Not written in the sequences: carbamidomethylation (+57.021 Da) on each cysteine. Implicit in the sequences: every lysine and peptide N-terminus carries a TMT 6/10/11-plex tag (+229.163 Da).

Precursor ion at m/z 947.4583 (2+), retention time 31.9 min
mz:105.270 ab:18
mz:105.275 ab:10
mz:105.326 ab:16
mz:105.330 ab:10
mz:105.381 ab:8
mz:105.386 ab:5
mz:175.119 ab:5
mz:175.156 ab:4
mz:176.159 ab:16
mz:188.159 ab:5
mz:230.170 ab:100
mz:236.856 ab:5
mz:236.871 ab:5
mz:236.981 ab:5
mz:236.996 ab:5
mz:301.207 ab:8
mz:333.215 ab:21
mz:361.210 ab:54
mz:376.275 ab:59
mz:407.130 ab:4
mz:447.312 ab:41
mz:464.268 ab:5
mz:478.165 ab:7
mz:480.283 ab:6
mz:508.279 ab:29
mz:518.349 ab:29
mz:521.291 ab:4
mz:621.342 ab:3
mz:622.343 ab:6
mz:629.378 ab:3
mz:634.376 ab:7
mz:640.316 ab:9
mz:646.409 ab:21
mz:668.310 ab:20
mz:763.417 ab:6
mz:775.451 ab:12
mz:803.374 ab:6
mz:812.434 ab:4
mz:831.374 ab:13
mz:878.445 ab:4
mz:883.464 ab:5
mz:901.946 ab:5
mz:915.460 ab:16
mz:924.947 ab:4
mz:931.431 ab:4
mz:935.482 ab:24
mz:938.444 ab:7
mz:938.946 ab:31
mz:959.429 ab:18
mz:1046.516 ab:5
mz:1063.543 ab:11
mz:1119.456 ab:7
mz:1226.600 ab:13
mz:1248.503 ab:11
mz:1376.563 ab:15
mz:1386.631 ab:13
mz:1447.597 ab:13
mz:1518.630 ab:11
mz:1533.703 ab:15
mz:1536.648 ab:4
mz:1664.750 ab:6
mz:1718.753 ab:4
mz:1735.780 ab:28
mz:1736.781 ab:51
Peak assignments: y1 +K 376.275, y2 +A 447.312, y3 +A 518.349, y4 +Q 646.409, y5 +E 775.451, y6 +C 935.482, y7 +Q 1063.543, y8 +Y 1226.600, y9 +C 1386.631, y10 +F 1533.703, b1 +M 361.210, b2 +F 508.279, b3 +C 668.310, b4 +Y 831.374, b5 +Q 959.429, b6 +C 1119.456, b7 +E 1248.503, b8 +Q 1376.563, b9 +A 1447.597, b10 +A 1518.630, y4-NH3 629.378, y7-NH3 1046.516, a1 333.215, a2 480.283, a3 640.316, a4 803.374, a5 931.431, precursor-H2O++ 938.444, precursor-NH3++ 938.946, cleaved tag 230.170
Hits: {"MFCYQCEQAAK": 0.99}
PTMs: only the fixed ones | Elemental formula: C76[13C]8H130N18[15N]2O23S3 | Theoretical neutral mass: 1892.8989 Da | Error: +1.7 ppm | Explained intensity: 68% | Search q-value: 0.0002 | Observed mass: 1892.902 Da | Order not shown by the fragments: none

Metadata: The sample was obtained from Oceanidesulfovibrio marinus. Experimental condition: run type: fraction series; strain: CS1; material: cells. Proteins were digested with trypsin. Recorded with HCD fragmentation (instrument: Q Exactive Plus).